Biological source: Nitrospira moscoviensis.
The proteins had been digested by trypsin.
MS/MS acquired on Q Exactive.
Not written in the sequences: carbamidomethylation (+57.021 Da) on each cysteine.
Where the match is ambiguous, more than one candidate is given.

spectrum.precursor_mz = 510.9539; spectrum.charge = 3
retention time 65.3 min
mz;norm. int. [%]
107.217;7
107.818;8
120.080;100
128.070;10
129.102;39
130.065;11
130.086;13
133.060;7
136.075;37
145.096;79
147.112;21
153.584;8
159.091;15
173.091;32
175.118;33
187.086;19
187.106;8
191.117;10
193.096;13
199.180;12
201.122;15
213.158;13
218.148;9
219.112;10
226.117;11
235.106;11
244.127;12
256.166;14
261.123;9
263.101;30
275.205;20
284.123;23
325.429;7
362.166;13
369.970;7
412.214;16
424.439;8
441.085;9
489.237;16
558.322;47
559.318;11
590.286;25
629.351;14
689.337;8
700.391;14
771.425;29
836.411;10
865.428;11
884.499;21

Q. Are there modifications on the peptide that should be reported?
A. Negative.

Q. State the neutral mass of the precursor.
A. It is 1529.840 Da, since (m/z − 1.00728) × 3 gives that value.

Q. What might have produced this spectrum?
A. TAFDVILAAAPADKK, secure, 99%

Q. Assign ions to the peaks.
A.
F immonium: 120.08
y1-H2O: 129.10
y1-NH3: 130.09
a2: 145.10
y1: 147.11
b2: 173.09
y3-NH3++: 187.11
int(AF-CO): 191.12
int(VI): 213.16
int(AF): 219.11
int(FD-CO): 235.11
int(DK): 244.13
int(FD): 263.10
y2: 275.21
int(PAD): 284.12
int(FDV): 362.17
int(PADK): 412.21
y5: 558.32
y6: 629.35
y7: 700.39
y8: 771.43
b9-H2O: 884.50

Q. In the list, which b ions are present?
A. b2.

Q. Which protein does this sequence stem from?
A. Multifunctional fusion protein (rplJL, A0A0K2G9H7), residues 243 to 257.

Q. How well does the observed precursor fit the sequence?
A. The m/z should be 510.9557 in theory, so the error is -3.6 ppm.